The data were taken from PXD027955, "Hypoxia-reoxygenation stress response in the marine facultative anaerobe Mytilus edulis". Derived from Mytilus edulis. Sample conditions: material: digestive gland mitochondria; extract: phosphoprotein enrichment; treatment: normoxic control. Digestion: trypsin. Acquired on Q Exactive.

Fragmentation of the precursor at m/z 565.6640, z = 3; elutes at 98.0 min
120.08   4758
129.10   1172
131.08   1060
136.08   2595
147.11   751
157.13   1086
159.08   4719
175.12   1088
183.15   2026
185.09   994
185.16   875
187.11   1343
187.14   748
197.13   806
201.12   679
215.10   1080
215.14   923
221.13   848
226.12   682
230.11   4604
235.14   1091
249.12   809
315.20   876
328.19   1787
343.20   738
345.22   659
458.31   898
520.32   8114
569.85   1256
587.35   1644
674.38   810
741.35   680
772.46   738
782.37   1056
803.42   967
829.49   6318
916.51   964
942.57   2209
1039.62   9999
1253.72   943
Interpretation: TGAIVDVPIGK[Carbamidomethyl]EILGR, probability 0.90
Modified residues: carbamidomethylation on K11; Theoretical neutral mass: 1693.9727 Da; Error: -1.5 ppm; Share of listed intensity explained: 67%; Backbone bonds with an ion: 13 of 15; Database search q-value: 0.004; Measured neutral mass: 1693.970 Da; Stretches of unproven order: T1-G2, L14-G15
Fragment annotation: {"131.08": "a2", "159.08": "b2", "175.12": "y1", "187.11": "VD-28 internal", "197.13": "VP internal", "215.10": "VD internal", "230.11": "b3", "315.20": "a4", "328.19": "IVD internal", "343.20": "b4", "345.22": "y3", "458.31": "y4", "520.32": "y9^2+", "569.85": "y10^2+", "587.35": "y5", "772.46": "y6", "829.49": "y7", "942.57": "y8", "1039.62": "y9", "1253.72": "y11"}